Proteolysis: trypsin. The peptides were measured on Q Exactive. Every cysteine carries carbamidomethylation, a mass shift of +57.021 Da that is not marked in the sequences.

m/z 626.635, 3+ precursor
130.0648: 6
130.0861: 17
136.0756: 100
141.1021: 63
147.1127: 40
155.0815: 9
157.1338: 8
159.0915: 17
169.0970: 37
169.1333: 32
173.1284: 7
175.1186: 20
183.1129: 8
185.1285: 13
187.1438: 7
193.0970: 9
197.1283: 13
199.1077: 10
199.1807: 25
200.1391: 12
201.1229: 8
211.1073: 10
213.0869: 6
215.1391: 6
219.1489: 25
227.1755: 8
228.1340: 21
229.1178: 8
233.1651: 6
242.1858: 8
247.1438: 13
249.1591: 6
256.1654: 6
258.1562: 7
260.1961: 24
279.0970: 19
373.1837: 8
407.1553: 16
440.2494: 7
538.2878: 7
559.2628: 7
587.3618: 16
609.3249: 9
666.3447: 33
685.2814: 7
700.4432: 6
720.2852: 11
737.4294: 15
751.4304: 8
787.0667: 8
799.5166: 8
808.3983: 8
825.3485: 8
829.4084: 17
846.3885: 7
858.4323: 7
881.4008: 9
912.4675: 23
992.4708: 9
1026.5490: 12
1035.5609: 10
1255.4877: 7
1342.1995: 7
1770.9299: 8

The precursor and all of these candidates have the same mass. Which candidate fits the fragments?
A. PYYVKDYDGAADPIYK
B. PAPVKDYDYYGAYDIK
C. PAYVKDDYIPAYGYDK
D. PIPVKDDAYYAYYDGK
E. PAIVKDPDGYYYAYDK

Result: B, PAPVKDYDYYGAYDIK.

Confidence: almost certain, 99%
Identified fragments: 130.0861 is y(1)-NH3 | 136.0756 is imm Y | 141.1021 is a(2) | 147.1127 is y(1) | 169.0970 is b(2) | 242.1858 is y(2)-H2O | 260.1961 is y(2) | 407.1553 is int GAYD | 440.2494 is int PVKD | 538.2878 is y(4) | 609.3249 is y(5) | 666.3447 is y(6) | 829.4084 is y(7) | 992.4708 is y(8)